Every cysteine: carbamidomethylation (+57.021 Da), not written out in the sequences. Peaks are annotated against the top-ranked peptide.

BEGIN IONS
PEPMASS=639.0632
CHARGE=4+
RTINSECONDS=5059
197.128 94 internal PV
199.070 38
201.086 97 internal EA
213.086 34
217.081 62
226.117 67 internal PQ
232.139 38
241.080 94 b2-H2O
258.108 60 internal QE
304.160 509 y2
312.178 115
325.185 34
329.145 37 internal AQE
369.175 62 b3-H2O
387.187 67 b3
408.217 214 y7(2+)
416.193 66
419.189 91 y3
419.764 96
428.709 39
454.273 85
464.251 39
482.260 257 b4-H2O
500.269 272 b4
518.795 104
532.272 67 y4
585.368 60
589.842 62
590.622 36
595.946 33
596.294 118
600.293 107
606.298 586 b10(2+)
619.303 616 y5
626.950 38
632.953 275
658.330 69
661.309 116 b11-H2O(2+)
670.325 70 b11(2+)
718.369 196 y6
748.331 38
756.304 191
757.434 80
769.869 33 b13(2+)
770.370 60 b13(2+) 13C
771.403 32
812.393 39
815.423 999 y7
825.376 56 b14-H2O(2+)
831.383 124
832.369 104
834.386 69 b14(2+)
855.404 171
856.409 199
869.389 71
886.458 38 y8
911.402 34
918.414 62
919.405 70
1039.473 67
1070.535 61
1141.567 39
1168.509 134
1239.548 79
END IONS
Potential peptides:
- EEKLPPPRS[Phospho]PQAQEAPVSIDER (near certain)
Elemental formula: C106H174N31O40P | Theoretical neutral mass: 2552.2272 Da | Precursor error: -1.4 ppm | Matched intensity: 61% | Backbone bonds with an ion: 12 of 21 | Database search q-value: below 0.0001 | Observed mass: 2552.224 Da | Stretches of unproven order: E1-K3, P5-P10, A12-Q13, E21-R22

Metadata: The study's record names Macaca mulatta and Rattus norvegicus. The enzyme used for digestion was trypsin. Mass spectrometer: Q Exactive.